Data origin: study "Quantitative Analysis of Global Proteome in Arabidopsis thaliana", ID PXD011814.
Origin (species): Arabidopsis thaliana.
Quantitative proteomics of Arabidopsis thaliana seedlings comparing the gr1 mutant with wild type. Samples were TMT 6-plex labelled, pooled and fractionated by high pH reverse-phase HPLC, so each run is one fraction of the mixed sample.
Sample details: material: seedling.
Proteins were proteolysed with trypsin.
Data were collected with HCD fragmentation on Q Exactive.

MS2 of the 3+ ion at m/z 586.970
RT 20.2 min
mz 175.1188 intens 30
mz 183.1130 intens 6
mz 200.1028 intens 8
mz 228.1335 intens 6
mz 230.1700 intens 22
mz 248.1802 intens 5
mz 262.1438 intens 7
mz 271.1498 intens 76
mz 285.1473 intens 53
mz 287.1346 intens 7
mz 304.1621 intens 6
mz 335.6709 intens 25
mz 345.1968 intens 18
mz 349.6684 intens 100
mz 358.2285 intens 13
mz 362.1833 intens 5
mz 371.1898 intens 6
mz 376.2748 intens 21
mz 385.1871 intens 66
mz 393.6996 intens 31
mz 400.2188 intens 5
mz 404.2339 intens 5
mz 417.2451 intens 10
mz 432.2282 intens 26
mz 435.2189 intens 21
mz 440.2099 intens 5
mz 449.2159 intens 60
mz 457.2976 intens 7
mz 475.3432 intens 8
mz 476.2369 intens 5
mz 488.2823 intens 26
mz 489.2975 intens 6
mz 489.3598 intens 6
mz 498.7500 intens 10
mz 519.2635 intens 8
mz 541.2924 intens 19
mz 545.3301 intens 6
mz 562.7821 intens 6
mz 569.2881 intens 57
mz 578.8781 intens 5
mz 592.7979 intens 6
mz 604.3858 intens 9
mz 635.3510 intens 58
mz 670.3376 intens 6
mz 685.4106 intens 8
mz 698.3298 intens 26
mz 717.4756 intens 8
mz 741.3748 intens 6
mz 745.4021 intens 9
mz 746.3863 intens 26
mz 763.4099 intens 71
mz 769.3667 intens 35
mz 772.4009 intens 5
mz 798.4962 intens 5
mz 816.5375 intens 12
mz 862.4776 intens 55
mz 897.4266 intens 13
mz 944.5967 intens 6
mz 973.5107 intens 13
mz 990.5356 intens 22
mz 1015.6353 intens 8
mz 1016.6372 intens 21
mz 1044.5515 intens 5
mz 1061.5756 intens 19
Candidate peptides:
1) (tmt)-DSHEAQVQFALER: very strong
Chemical formula: C73[13C]4H120N21[15N]O25 | Intensity explained: 72% | Cleavages seen: 12 of 12 | Precursor neutral mass: 1757.888 Da
Fragment assignments: {"b4(2+)": 349.6684, "y6": 763.4099, "b5(2+)": 385.1871, "b6(2+)": 449.2159, "y5": 635.3510, "b3": 569.2881, "y7": 862.4776, "b3(2+)": 285.1473, "b5": 769.3667, "y1": 175.1188, "b4": 698.3298, "y6-17": 746.3863, "y4": 488.2823, "b2": 432.2282, "y8": 990.5356, "intact tag": 230.1700, "a3": 541.2924, "y9": 1061.5756, "b1": 345.1968, "y8-17": 973.5107, "b6": 897.4266, "y3": 417.2451, "b7(2+)": 498.7500, "y6-18": 745.4021, "internal-AQ": 200.1028, "y2-17": 287.1346, "internal-QV": 228.1335, "a4": 670.3376, "y2": 304.1621, "b8(2+)": 562.7821, "a5": 741.3748, "a2": 404.2339, "b6-18(2+)": 440.2099, "y3-17": 400.2188, "y9-17": 1044.5515}